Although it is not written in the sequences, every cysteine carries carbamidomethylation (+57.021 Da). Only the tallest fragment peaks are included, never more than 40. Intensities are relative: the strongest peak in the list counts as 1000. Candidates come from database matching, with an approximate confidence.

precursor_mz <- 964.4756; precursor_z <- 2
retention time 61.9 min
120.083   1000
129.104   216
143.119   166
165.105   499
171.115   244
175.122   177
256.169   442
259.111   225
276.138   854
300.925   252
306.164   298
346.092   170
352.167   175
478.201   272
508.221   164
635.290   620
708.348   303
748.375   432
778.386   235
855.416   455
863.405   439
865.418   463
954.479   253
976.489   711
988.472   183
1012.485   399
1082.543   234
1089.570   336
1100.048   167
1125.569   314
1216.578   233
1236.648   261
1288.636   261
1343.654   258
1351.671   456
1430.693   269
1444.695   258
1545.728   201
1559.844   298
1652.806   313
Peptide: FQSDVDFILDIGGQDMK
Confidence in the match: 99%
PTMs: none
Formula: C85H130N20O29S
Precursor mass error: +17.3 ppm
Intensity explained: 48%
Bond coverage: 9 of 16
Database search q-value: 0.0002
Protein: Acyl-CoA dehydratase activase-related protein (RAK27_08975, A0AAW9JT65)
Position in protein: 412-428
Taxon: Carnobacterium maltaromaticum
Peaks accounted for:
120.083   1000 "imm(F)"
129.104   216 "y1-H2O"
143.119   166 "int IG-CO"
165.105   499 "none"
171.115   244 "int IG"
175.122   177 "none"
256.169   442 "none"
259.111   225 "b2-NH3"
276.138   854 "b2"
300.925   252 "none"
306.164   298 "none"
346.092   170 "none"
352.167   175 "none"
478.201   272 "b4"
508.221   164 "none"
635.290   620 "y6"
708.348   303 "none"
748.375   432 "y7"
778.386   235 "none"
855.416   455 "none"
863.405   439 "y8"
865.418   463 "none"
954.479   253 "none"
976.489   711 "y9"
988.472   183 "none"
1012.485   399 "none"
1082.543   234 "none"
1089.570   336 "y10"
1100.048   167 "none"
1125.569   314 "none"
1216.578   233 "none"
1236.648   261 "y11"
1288.636   261 "none"
1343.654   258 "none"
1351.671   456 "y12"
1430.693   269 "none"
1444.695   258 "none"
1545.728   201 "none"
1559.844   298 "none"
1652.806   313 "y15"

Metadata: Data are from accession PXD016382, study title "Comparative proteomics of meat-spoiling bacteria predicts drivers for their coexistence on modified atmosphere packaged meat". Sample conditions: material: bacterial cells; medium: meat simulation medium; time: exponential growth phase. Protease used: trypsin. The instrument in this experiment was Q Exactive HF-X; ions were fragmented by HCD.